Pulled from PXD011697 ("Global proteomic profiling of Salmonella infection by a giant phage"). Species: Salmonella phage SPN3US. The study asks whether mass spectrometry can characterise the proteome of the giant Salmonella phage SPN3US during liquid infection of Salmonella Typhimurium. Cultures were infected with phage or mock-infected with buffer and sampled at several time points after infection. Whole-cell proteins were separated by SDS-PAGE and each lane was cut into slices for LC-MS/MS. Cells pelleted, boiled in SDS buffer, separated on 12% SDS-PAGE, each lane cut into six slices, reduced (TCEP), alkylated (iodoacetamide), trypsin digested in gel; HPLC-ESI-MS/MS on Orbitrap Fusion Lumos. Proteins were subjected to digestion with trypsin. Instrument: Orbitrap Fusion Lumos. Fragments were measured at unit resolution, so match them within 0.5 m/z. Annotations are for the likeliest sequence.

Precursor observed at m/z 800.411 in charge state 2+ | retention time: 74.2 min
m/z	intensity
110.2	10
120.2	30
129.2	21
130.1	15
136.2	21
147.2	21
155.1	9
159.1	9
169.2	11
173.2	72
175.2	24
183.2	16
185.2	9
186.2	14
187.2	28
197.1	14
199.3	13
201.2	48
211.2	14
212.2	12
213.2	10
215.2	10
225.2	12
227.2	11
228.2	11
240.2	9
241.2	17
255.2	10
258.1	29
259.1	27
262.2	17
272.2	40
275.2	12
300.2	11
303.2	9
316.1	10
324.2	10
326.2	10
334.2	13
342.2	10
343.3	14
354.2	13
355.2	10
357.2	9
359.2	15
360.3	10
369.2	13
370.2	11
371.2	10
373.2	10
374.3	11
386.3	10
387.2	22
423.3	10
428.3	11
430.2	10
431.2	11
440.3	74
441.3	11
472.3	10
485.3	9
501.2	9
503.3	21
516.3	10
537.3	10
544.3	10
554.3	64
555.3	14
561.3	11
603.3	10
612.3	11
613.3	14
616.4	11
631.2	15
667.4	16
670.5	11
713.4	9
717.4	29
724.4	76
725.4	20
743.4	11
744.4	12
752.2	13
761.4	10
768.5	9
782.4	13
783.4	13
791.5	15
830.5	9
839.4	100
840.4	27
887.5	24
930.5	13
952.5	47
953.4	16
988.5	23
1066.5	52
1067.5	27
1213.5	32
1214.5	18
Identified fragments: {"y1 +K": 147.2, "y3 +QV": 374.3, "y4 +E": 503.3, "y5 +I": 616.4, "y6 +T": 717.4, "y7 +L": 830.5, "y8 +G": 887.5, "y9 +T": 988.5, "b2 +[Gln->pyro-Glu]-QI": 225.2, "b3 +E": 354.2, "b5 +EE": 612.3, "b6 +T": 713.4, "y3-17": 357.2, "y4-18": 485.3, "a2": 197.1, "a3": 326.2, "prec-18^2+": 791.5}
Putative peptide: [Gln->pyro-Glu]-QIEEETGLTIEQVK (90%)
Modifications: cyclisation to pyroglutamate on the N-terminus
Chemical formula: C69H114N16O27
Cleavages seen: 10 of 13
Observed mass: 1598.807 Da